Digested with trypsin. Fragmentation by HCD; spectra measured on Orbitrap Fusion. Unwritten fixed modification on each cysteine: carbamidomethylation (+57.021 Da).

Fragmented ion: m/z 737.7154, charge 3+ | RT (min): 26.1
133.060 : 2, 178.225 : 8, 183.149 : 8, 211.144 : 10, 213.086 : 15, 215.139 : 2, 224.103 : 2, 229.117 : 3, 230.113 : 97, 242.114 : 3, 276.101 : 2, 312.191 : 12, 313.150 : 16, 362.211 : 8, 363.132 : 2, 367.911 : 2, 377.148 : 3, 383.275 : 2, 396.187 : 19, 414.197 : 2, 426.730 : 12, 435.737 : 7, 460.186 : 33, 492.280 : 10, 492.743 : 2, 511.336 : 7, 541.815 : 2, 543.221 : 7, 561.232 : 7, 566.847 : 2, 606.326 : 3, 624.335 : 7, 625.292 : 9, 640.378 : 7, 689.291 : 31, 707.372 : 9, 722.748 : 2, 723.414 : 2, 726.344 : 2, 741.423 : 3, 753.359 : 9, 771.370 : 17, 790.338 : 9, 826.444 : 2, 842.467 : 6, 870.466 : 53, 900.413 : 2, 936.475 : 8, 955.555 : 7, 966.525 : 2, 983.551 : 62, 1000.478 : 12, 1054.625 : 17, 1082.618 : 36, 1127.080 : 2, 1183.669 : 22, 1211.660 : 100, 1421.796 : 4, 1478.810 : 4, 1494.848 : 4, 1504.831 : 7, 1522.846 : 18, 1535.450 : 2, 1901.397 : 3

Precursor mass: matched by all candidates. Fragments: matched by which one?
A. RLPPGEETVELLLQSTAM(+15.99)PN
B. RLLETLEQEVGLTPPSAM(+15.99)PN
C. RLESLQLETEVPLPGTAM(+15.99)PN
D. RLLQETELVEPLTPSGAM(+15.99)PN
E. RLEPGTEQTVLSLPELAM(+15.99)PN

D

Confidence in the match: 0.99
Ion assignments:
  133.06 y1
  183.15 int. PL-CO
  211.14 int. PL
  213.09 y2-NH3
  215.14 int. LT
  224.10 int. PSG-H2O
  229.12 int. VE
  230.11 y2
  242.11 int. PSG
  276.10 int. GAM(+15.99)
  312.19 int. PLT
  313.15 y3-CH4SO
  362.21 b6-H2O++
  363.13 int. SGAM(+15.99)
  377.15 y3
  383.28 b3
  426.73 b7-H2O++
  435.74 b7++
  460.19 int. PSGAM(+15.99)
  492.28 b8++
  511.34 b4
  541.82 b9++
  625.29 y7-CH4SO
  640.38 b5
  689.29 y7
  723.41 b6-H2O
  726.34 y8-CH4SO
  741.42 b6
  790.34 y8
  842.47 a7
  870.47 b7
  936.48 y10-CH4SO
  955.56 a8
  966.53 b8-NH3
  983.55 b8
  1000.48 y10
  1054.63 a9
  1082.62 b9
  1183.67 a10
  1211.66 b10
  1421.80 b12
  1494.85 a13
  1504.83 b13-H2O
  1522.85 b13